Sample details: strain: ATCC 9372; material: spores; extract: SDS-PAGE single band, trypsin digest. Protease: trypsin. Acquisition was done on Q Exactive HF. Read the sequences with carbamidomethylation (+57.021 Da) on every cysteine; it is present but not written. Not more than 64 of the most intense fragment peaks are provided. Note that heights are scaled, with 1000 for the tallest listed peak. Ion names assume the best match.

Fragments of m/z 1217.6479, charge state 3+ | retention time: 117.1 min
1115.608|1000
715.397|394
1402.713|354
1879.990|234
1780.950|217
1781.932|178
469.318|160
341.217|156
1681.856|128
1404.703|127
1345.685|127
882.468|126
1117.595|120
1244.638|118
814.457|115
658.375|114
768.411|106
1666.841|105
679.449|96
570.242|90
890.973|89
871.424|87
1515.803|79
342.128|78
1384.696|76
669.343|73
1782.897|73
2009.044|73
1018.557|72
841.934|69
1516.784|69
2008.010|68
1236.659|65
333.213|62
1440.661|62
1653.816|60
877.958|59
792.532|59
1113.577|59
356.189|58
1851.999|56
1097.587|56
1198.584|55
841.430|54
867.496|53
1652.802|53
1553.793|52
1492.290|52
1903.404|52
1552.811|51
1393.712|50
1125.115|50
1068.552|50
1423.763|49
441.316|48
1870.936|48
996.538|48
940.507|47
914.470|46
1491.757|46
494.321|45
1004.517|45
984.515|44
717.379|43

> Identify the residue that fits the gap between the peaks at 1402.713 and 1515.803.
The difference is 113.090, which corresponds to leucine or isoleucine (L/I), residue mass 113.084.

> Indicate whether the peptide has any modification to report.
No.

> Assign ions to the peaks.
y3 333.213, y6 658.375, y7 715.397, y8 814.457, y10 1018.557, y11 1115.608, y12 1244.638, y13 1345.685, y14 1402.713, y15 1515.803, b3 341.217, b7 768.411, b8 867.496, b9 996.538, b13 1423.763, b14 1552.811, b15 1681.856, b15^2+ 841.430, b16 1780.950, b16^2+ 890.973, b17 1879.990, b17^2+ 940.507, b19^2+ 1068.552, b20^2+ 1125.115, y11-H2O 1097.587, y14-H2O 1384.696, y17-NH3^2+ 877.958, b16-NH3^2+ 882.468, a17 1851.999, VQQ internal 356.189, b15^2+ iso1 841.934

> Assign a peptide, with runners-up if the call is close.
{"NLLQAEVVELASREEVVQQLGTEPGFVGPVEVSK": "99%"}

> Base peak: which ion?
The ion at m/z 1115.608 is y11, corresponding to the last 11 residues (PGFVGPVEVSK), charge 1+.

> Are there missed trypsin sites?
Uncut after R13; total 1.

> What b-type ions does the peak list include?
b3, b7, b8, b9, b13, b14, b15, b16, b17, b19 and b20.

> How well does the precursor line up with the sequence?
The error is +0.4 ppm, given a calculated m/z of 1217.6474.